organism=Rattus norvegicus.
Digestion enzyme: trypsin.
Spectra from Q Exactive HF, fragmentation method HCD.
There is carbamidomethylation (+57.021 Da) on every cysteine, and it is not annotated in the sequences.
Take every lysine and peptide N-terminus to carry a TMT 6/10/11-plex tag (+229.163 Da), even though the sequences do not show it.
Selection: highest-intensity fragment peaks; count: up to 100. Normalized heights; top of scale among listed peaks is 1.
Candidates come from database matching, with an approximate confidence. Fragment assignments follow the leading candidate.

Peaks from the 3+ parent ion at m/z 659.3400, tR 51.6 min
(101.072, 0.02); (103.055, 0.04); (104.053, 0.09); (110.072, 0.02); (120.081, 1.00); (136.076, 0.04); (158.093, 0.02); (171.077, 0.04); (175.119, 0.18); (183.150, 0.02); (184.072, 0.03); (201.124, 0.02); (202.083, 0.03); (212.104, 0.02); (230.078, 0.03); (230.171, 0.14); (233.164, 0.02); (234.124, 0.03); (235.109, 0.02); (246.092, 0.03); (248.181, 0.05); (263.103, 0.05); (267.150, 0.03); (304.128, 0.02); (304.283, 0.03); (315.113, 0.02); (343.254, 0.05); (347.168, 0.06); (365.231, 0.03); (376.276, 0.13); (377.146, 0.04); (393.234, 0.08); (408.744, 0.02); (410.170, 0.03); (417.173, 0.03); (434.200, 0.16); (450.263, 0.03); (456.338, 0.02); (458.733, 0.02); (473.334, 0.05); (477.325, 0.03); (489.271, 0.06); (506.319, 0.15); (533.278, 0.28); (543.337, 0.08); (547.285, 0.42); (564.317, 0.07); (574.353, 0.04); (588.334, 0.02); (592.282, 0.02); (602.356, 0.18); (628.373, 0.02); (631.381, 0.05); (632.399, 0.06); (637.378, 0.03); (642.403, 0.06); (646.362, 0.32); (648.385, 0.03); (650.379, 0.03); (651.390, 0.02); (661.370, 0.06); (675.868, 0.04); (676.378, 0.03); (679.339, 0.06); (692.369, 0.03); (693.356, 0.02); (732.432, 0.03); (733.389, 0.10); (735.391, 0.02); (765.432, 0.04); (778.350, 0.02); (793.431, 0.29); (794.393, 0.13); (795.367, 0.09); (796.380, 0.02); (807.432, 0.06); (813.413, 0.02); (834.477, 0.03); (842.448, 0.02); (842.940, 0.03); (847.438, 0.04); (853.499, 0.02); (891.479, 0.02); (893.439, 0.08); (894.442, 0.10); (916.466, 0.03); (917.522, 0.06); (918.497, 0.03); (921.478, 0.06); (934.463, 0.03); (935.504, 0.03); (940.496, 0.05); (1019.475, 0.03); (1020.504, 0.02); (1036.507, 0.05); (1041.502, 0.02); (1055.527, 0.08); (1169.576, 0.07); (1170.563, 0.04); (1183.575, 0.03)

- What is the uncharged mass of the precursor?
  1974.998 Da, calculated as (m/z − 1.00728) × 3.

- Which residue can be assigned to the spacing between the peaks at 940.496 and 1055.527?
  Gap of 115.031 observed, consistent with residue mass 115.027 for aspartate (D).

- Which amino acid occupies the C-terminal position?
  It is arginine (R).

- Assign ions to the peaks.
    175.119 y(1) +R
  347.168 y(3) +GD
  434.200 y(4) +S
  547.285 y(5) +I
  807.432 y(7) +FI
  921.478 y(8) +N
  1036.507 y(9) +D
  1183.575 y(10) +F
  533.278 b(3) +TSD
  646.362 b(4) +I
  793.431 b(5) +F
  940.496 b(6) +F
  1055.527 b(7) +D
  1169.576 b(8) +N
  158.093 y(1)-NH3
  417.173 y(4)-NH3
  1019.475 y(9)-NH3
  765.432 a(5)
  201.124 IS internal
  202.083 DN-CO internal
  230.078 DN internal
  235.109 FD-CO internal
  263.103 FD internal
  377.146 FDN internal
  410.170 FFD internal
  120.081 Imm-F
  230.171 cleaved tag

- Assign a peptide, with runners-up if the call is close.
  * TSDIFFDNFIISGDR | 0.99

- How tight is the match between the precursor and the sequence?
  Expected m/z 659.3369; deviation +4.6 ppm.

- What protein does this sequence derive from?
  Calnexin (Canx, P35565), residues 431 to 445.